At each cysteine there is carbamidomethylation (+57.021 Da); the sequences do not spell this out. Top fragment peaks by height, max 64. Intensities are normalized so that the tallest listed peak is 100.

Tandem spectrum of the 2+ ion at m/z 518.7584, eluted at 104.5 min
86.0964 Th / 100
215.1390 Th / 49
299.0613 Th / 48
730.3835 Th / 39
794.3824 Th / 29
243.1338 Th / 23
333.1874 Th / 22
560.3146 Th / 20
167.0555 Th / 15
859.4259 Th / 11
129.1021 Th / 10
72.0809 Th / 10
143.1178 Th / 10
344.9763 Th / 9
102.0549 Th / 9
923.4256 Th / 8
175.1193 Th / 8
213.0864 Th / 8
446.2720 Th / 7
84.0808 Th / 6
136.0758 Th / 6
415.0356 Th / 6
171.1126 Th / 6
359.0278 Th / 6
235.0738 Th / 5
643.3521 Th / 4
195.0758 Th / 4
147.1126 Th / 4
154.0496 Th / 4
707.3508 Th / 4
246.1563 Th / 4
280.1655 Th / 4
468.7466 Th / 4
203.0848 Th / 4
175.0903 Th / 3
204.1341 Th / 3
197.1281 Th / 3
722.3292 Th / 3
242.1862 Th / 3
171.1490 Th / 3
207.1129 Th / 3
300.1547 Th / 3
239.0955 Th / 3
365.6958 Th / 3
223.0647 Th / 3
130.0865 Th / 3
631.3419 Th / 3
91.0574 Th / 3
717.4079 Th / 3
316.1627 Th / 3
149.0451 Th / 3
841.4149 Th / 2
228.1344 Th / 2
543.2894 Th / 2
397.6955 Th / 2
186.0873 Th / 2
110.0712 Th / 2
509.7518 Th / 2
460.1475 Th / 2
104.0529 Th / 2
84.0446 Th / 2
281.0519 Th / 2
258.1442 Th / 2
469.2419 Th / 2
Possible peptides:
1) IESM(+15.99)NLSAR (prob. 0.99)
Molecular formula: C41H73N13O16S | Calculated mass: 1035.5019 Da | Precursor mass error: +0.3 ppm | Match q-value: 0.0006 | Source protein: DNA-directed RNA polymerase subunit alpha (rpoA, P56001) | Species: Helicobacter pylori | Measured neutral mass: 1035.502 Da | Residues the ladder does not order: none
Interpreted peaks:
84.0446  E-18 immonium
86.0964  L/I immonium
102.0549  E immonium
104.0529  M immonium
175.1193  y1
215.1390  a2
228.1344  int(NL)
235.0738  int(SM(+15.99))
243.1338  b2
246.1563  y2
316.1627  y3-17
333.1874  y3
365.6958  y7-64(2+)
397.6955  y7(2+)
446.2720  y4
509.7518  parent-18(2+)
543.2894  y5-17
560.3146  y5
643.3521  y6-64
707.3508  y6
730.3835  y7-64
794.3824  y7
859.4259  y8-64
923.4256  y8

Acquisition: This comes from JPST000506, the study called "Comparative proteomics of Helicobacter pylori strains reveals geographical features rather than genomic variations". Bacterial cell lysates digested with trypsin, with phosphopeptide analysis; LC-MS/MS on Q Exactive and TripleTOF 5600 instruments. Sample details: organism: Helicobacter pylori. Protease: trypsin.